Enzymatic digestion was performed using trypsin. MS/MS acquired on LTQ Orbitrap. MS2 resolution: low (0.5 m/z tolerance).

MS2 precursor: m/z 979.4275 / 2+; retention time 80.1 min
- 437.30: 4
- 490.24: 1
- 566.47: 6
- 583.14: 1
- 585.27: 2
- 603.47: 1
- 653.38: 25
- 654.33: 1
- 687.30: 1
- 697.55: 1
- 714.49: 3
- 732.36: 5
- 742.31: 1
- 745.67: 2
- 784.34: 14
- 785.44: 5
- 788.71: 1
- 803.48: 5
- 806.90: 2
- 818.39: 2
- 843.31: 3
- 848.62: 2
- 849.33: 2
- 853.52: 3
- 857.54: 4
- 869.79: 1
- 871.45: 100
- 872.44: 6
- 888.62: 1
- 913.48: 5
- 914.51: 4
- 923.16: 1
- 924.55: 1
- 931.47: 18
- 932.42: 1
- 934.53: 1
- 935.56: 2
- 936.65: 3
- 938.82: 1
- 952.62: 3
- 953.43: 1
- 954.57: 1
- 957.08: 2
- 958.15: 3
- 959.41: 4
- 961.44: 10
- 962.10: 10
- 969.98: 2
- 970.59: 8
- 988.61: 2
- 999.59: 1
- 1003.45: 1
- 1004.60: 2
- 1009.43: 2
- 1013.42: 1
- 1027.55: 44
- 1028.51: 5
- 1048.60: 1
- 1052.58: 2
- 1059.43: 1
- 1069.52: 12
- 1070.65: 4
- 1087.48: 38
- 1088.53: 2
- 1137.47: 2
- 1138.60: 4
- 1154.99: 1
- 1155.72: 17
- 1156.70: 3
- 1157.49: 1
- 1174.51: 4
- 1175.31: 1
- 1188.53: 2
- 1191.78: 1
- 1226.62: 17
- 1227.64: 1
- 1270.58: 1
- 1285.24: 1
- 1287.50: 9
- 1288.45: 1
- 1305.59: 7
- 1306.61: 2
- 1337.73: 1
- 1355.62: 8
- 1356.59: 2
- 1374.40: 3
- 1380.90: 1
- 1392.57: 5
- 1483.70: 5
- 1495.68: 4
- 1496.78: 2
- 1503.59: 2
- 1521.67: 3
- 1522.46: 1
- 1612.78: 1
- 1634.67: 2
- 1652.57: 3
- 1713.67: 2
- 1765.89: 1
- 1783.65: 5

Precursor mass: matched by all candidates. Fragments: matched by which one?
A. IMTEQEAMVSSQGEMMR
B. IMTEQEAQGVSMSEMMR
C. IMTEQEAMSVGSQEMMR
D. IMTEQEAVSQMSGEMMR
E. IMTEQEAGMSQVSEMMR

Option B. A count of matched b and y ions gives 20 for A, 29 for B, 20 for C, 19 for D and 21 for E.

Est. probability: 99%
Matched peaks: 437.30 y3, 566.47 y4, 653.38 y5, 784.34 y6, 871.45 y7, 1027.55 y9, 1155.72 y10, 1226.62 y11, 1355.62 y12, 1483.70 y13, 806.90 y14²⁺, 857.54 y15²⁺, 732.36 b6, 803.48 b7, 931.47 b8, 1087.48 b10, 1174.51 b11, 1305.59 b12, 1392.57 b13, 1521.67 b14, 853.52 y7-H2O, 952.62 y8-H2O, 1138.60 y10-NH3, 714.49 b6-H2O, 913.48 b8-H2O, 1069.52 b10-H2O, 1287.50 b12-H2O, 654.33 y5 13C, 872.44 y7 13C, 932.42 b8 13C, 1028.51 y9 13C, 1088.53 b10 13C, 1227.64 y11 13C, 1288.45 b12-H2O 13C, 1306.61 b12 13C, 1356.59 y12 13C